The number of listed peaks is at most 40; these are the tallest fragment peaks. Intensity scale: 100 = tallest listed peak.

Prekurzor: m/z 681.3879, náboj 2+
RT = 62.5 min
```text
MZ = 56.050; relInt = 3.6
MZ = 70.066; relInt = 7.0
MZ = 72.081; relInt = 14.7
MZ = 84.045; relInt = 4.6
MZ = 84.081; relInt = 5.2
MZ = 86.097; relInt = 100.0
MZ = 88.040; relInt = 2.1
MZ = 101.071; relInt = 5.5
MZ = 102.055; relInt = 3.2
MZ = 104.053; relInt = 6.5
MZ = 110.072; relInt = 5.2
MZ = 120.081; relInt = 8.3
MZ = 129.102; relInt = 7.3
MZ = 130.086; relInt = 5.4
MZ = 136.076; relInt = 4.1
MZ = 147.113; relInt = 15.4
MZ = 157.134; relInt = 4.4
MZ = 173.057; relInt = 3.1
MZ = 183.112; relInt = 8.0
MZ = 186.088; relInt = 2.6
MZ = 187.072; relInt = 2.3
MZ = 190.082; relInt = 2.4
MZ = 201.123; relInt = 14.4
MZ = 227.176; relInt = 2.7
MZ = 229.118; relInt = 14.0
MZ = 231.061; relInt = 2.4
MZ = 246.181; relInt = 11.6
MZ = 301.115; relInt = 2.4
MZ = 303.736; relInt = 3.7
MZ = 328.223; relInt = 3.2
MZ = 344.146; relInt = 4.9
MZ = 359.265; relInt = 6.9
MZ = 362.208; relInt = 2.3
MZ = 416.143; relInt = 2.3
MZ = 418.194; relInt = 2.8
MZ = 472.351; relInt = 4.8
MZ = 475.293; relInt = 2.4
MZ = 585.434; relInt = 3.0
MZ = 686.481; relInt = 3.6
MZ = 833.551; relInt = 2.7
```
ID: LDDGQFTLLIVK - almost certain
Molecular formula: C63H104N14O19
Intensity explained: 83%
What each peak is:
| m/z | ion |
|---|---|
| 147.113 | y1 |
| 246.181 | y2 |
| 359.265 | y3 |
| 472.351 | y4 |
| 585.434 | y5 |
| 686.481 | y6 |
| 833.551 | y7 |
| 229.118 | b2 |
| 344.146 | b3 |
| 129.102 | y1-H2O |
| 130.086 | y1-NH3 |
| 201.123 | a2 |
| 173.057 | internal-DG |
| 186.088 | internal-GQ |
| 227.176 | internal-LL |
| 231.061 | internal-DD |
| 301.115 | internal-DGQ |
| 328.223 | internal-TLL |
| 362.208 | internal-FTL |
| 416.143 | internal-DDGQ |
| 475.293 | internal-FTLL |
| 72.081 | immonium V |
| 84.045 | immonium Q-NH3 |
| 84.081 | immonium K-NH3 |
| 86.097 | immonium L/I |
| 88.040 | immonium D |
| 101.071 | immonium Q |
| 120.081 | immonium F |

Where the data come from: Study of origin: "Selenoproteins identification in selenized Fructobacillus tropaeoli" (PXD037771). Organism of origin: Fructobacillus tropaeoli. Sample details: strain: CRL 2034; material: cell-free extract; medium: MRSf; time: 24 h growth; extract: size-exclusion chromatography selenium peak fraction, trypsin digest. Digestion was done with trypsin. MS2 spectra: HCD, acquired on Q Exactive HF.